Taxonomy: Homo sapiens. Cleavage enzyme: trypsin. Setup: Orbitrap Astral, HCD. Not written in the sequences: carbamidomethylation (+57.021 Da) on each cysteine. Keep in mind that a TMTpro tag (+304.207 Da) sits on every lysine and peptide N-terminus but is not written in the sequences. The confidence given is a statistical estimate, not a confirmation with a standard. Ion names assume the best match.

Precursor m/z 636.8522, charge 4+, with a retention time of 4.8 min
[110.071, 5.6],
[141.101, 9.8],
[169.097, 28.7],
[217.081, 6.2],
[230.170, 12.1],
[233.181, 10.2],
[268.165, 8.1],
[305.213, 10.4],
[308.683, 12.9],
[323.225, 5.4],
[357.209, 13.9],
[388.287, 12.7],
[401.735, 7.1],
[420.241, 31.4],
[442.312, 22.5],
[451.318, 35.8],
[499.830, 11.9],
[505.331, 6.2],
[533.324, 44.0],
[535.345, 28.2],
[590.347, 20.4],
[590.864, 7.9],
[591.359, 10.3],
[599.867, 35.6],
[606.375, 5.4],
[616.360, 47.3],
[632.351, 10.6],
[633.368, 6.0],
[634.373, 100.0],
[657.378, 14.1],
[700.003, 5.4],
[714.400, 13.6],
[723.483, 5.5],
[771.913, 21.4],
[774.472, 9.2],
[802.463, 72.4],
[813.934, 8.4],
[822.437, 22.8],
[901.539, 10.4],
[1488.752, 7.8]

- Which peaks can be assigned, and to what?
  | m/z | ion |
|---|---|
| 451.32 | y1 +K |
| 442.31 | y2++ +K |
| 499.83 | y3++ +D |
| 535.35 | y4++ +A |
| 599.87 | y5++ +E |
| 657.38 | y6++ +D |
| 714.40 | y7++ +N |
| 771.91 | y8++ +D |
| 822.44 | y9++ +T |
| 420.24 | b1 +D |
| 533.32 | b2 +L |
| 634.37 | b3 +T |
| 802.46 | b5 +PA |
| 901.54 | b6 +V |
| 590.86 | y5-H2O++ |
| 591.36 | y5-NH3++ |
| 813.93 | y9-NH3++ |
| 616.36 | b3-H2O |
| 505.33 | a2 |
| 606.38 | a3 |
| 632.35 | parent-H2O++++ |
| 141.10 | int(PA-CO) |
| 169.10 | int(PA) |
| 217.08 | int(TD) |
| 268.17 | int(PAV) |
| 305.21 | whole tag |

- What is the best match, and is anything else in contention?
  DLTPAVTDNDEADKK, probability 99%

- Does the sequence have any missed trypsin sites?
  1, located after K14.